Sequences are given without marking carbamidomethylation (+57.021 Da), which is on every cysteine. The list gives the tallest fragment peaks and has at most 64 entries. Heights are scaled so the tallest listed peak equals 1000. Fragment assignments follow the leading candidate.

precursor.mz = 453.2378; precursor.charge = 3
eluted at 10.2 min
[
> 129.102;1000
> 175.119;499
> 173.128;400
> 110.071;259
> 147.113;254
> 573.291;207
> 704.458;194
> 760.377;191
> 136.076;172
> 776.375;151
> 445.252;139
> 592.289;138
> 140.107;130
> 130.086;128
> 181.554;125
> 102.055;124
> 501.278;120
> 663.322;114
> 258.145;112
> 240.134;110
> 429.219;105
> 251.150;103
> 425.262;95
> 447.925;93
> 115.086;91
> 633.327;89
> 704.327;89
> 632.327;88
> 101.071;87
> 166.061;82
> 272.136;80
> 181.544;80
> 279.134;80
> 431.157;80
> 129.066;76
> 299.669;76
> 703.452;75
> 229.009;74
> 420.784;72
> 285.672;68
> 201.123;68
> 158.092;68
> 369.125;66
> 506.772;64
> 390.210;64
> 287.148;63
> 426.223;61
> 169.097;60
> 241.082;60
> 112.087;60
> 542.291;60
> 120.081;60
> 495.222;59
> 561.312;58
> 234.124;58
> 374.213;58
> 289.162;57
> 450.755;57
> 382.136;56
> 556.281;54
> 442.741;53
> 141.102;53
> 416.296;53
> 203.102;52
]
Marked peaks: {"175.119": "y1", "592.289": "y5", "663.322": "y6", "760.377": "y7", "429.219": "y8++", "501.278": "b4", "299.669": "b5++", "158.092": "y1-NH3", "102.055": "imm. E", "112.087": "imm. R-NH3"}
Best candidate: RSEKPPAGSICR
Match probability: 90%
Other contenders: none found
Elemental formula: C55H96N20O18S; Precursor mass error: -1.2 ppm; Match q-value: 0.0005; Protein: Ribosomal RNA processing protein 1 homolog A (RRP1, P56182); Position in protein: 264-275; Observed mass: 1356.692 Da

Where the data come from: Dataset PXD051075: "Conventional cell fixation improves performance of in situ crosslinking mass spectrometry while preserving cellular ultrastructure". Species listed for the study: Escherichia coli and Homo sapiens. The study tests whether pre-fixing cells with 4% formaldehyde, optionally followed by Triton X-100 permeabilization, preserves cell structure and improves in situ protein labeling and crosslinking for crosslinking mass spectrometry. These runs are monovalent NHS-ester labeling experiments in A549 lung carcinoma cells, comparing live cells with formaldehyde-fixed and fixed plus permeabilized cells, to measure the percent of the proteome labeled. Sample details: strain: A549; material: cells; treatment: no fixation; dose: 1 mM labeling reagent; time: 30 min labeling; medium: Ham's F-12K with 10% FBS. The digestion used trypsin. The fragmentation method was HCD, and the measurements were made on Orbitrap Eclipse.